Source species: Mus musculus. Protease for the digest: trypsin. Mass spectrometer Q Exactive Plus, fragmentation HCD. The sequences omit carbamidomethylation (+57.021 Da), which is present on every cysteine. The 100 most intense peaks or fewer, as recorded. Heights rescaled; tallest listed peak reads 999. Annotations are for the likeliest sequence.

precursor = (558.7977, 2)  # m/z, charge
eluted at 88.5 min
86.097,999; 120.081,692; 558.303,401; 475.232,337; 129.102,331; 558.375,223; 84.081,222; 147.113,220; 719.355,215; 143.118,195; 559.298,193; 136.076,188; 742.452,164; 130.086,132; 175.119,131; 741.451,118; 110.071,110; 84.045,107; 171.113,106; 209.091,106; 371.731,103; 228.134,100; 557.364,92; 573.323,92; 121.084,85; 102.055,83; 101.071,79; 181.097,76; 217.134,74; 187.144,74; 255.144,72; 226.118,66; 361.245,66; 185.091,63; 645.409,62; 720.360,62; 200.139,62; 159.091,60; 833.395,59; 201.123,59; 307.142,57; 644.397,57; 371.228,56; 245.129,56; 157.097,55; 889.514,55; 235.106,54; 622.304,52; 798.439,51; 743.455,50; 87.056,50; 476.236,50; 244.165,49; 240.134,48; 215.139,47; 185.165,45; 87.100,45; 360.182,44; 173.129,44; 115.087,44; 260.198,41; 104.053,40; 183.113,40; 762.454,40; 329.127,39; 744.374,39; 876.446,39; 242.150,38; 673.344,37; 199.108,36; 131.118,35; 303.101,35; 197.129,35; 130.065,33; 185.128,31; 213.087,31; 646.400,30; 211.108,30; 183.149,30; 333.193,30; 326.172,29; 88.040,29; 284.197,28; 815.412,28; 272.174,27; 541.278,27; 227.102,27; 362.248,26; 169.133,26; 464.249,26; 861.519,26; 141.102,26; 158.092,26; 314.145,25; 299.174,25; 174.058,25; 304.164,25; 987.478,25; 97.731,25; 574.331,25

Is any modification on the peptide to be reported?
No.

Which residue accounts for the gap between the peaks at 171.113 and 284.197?
With a residue mass of 113.084, leucine or isoleucine (L/I) matches the gap of 113.084.

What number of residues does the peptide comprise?
The peptide is 10 residues long.

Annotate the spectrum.
86.097 [L/I immonium], 120.081 [F immonium], 475.232 [y4], 129.102 [y1-18], 84.081 [K-17 immonium], 147.113 [y1], 719.355 [y6], 143.118 [a2], 130.086 [y1-17], 171.113 [b2], 121.084 [F immonium M+1], 720.360 [y6 M+1], 833.395 [y7], 307.142 [y2], 622.304 [y5], 87.056 [N immonium], 476.236 [y4 M+1], 87.100 [L/I immonium M+1], 360.182 [y6^2], 329.127 [PAC internal], 284.197 [b3]

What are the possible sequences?
* GIINPFPACK [secure]

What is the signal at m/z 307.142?
m/z 307.142 is labelled y2, which refers to the last 2 residues (CK), charge 1+.